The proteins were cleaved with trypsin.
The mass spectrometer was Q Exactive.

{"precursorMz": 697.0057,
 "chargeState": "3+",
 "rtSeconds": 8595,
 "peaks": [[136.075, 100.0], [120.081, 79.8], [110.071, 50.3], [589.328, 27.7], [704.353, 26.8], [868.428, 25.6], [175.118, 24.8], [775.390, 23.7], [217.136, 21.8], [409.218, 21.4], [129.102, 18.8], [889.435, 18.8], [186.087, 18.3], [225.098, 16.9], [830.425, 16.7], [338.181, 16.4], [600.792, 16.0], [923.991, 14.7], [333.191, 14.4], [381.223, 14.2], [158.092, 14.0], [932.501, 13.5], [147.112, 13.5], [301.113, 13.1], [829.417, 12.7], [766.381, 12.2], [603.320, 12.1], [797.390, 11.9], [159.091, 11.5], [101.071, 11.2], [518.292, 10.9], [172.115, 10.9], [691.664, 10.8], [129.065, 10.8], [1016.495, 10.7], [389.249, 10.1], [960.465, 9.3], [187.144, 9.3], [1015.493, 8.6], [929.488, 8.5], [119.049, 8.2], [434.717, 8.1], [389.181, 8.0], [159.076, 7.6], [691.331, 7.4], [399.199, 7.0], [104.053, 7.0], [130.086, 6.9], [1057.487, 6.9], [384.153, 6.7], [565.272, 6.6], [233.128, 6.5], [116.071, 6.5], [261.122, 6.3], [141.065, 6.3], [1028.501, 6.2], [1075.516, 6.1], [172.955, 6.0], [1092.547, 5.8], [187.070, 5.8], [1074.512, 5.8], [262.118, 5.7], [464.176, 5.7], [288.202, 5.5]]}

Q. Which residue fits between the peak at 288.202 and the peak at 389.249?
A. gap=101.047; residue=threonine (T); residue mass=101.048

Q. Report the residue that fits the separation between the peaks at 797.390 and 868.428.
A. Gap: 71.038 | Match: alanine (A) | Residue mass: 71.037

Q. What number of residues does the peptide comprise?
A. Number of residues: 19.

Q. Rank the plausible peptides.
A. ASLHPYQAFNANADAETLR
Assignment confidence: 0.99
Other contenders: none in contention

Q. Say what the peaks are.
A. [(101.071, "immonium Q"), (110.071, "immonium H"), (120.081, "immonium F"), (136.075, "immonium Y"), (141.065, "b2-H2O"), (158.092, "y1-NH3"), (159.076, "b2"), (175.118, "y1"), (186.087, "int. NA"), (187.070, "int. AD"), (233.128, "int. PY-CO"), (261.122, "int. PY"), (262.118, "int. FN"), (288.202, "y2"), (301.113, "int. NAD"), (338.181, "int. SLH"), (381.223, "a4"), (389.181, "int. PYQ"), (389.249, "y3"), (399.199, "b7++"), (409.218, "b4"), (434.717, "b8++"), (518.292, "y4"), (565.272, "b10++"), (589.328, "y5"), (600.792, "b11++"), (691.331, "prec-NH3+++"), (691.664, "prec-NH3+++ isotope"), (704.353, "y6"), (775.390, "y7"), (797.390, "b7"), (868.428, "b8"), (889.435, "y8"), (960.465, "y9"), (1015.493, "b9"), (1016.495, "b9 isotope"), (1057.487, "y10-NH3"), (1074.512, "y10"), (1075.516, "y10 isotope")]

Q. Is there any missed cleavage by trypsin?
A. No.

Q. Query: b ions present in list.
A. b2, b4, b7, b8, b9, b10 and b11.